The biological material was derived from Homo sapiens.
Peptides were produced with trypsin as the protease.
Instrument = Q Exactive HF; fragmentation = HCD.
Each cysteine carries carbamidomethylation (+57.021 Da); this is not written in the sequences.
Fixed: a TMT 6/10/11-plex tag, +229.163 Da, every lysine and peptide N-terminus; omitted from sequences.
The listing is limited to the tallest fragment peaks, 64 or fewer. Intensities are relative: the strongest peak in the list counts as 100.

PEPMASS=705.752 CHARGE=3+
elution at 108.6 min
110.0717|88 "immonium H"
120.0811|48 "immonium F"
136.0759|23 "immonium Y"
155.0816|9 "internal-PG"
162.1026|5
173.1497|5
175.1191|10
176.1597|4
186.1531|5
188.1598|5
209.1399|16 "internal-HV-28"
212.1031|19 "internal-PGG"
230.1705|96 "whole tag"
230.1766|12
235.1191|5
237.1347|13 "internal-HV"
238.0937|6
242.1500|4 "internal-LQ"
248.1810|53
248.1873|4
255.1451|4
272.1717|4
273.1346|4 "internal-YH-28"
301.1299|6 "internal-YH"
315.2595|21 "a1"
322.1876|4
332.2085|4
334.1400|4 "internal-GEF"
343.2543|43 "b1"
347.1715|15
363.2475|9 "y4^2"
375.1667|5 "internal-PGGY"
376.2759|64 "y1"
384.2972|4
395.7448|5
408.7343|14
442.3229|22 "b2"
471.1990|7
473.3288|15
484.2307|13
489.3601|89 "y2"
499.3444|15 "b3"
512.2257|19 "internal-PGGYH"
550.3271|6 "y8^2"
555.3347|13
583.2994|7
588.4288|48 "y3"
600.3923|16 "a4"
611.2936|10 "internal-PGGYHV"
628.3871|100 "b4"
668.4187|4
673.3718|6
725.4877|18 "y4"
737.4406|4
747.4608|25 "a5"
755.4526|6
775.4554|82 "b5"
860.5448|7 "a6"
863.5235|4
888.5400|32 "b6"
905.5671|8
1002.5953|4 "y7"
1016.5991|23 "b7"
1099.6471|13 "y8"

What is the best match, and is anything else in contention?
IVGEFLQPGGYHVLK
Probability correct: 99%

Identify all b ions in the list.
b1, b2, b3, b4, b5, b6 and b7.

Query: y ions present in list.
y1, y2, y3, y4, y7 and y8.

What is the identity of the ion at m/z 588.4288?
The ion at m/z 588.4288 is y3, corresponding to the last 3 residues (VLK), charge 1+.

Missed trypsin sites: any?
No.